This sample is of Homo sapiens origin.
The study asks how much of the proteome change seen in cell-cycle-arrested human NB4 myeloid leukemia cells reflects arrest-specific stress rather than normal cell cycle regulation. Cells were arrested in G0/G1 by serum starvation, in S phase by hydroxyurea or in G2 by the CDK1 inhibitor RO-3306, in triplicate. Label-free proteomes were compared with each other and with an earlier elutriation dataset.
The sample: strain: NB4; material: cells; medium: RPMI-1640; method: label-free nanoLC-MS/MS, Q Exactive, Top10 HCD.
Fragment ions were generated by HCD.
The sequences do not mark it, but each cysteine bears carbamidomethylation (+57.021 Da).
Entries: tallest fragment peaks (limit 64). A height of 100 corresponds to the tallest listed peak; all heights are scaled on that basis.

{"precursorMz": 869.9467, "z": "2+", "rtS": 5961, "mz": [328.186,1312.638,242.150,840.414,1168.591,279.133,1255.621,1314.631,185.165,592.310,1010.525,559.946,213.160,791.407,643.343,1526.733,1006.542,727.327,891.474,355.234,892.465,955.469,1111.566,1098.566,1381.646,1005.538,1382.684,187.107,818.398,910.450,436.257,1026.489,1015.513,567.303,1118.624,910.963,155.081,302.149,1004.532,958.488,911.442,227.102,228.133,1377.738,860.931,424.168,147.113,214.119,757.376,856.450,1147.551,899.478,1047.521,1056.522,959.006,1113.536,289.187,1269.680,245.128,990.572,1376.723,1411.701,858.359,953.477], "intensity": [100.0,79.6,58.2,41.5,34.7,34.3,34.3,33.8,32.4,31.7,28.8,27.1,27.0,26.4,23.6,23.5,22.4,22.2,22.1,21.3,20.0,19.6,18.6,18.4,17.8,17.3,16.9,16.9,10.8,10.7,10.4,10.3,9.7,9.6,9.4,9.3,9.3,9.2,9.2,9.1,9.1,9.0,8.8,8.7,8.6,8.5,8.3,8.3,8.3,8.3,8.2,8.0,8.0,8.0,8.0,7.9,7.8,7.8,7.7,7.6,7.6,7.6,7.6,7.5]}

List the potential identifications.
VLDVGSGTGILCMFAAK
Confidence: firm, 99%
Runners-up: -

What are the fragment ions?
- 328.19: b3
- 1312.64: y13
- 840.41: y7
- 1168.59: y11
- 1255.62: y12
- 185.17: a2
- 1010.53: y9
- 213.16: b2
- 1526.73: y15
- 727.33: y6
- 1111.57: y10
- 436.26: y4
- 567.30: y5
- 860.93: precursor-18^2
- 147.11: y1
- 899.48: b10
- 289.19: y3
- 1411.70: y14
- 953.48: y8

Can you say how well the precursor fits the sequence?
The error is -0.3 ppm, given a calculated m/z of 869.9470.

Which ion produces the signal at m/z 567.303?
It is y5 at m/z 567.303: the last 5 residues (MFAAK), charge 1+.

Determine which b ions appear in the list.
b2, b3 and b10.